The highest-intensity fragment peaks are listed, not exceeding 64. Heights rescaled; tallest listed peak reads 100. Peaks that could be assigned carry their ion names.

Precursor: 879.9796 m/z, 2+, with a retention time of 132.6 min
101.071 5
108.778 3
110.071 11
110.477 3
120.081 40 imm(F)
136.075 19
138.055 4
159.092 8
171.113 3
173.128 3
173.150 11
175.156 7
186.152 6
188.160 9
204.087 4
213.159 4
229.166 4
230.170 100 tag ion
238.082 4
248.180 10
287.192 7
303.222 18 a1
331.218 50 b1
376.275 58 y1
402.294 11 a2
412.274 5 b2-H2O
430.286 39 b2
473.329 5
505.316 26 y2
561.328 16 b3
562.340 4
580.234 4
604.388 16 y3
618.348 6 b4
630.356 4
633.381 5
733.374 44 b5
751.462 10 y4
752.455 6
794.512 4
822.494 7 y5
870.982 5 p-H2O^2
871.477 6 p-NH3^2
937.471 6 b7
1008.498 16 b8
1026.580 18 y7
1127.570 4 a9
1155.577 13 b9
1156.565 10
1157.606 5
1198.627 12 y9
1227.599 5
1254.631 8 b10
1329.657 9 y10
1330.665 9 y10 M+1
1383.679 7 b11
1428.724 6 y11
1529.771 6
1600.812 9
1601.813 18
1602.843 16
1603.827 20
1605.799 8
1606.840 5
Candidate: [+229.1629]-TVMGDFGAFVEK[+229.1629], probability 99%
Mods: a TMT 6/10/11-plex tag on the N-terminus and a TMT 6/10/11-plex tag on K12 | Monoisotopic mass: 1757.9428 Da | Precursor error: +1.1 ppm | Cleavages seen: 10 of 11 | Source protein: Albumin (ALB, P49822) | Species: Canis lupus | Precursor neutral mass: 1757.945 Da

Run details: The sample was taken from Canis lupus. Experimental condition: material: serum. The sample was digested using trypsin. Instrument: Q Exactive.